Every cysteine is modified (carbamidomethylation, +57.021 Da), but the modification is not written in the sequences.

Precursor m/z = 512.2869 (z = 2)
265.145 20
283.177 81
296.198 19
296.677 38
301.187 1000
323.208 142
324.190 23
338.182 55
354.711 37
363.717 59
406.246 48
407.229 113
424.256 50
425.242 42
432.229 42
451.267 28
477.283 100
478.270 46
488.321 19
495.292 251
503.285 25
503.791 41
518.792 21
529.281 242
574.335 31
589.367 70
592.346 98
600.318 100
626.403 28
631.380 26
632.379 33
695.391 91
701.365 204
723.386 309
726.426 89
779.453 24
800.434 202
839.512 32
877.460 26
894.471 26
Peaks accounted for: none
Top hit: unidentified
Precursor neutral mass: 1022.559 Da

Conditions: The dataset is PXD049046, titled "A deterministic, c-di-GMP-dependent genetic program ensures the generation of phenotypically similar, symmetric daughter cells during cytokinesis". Taxonomy: Myxococcus xanthus. Digestion enzyme: trypsin. Mass spectrometer Orbitrap Exploris 480, fragmentation HCD.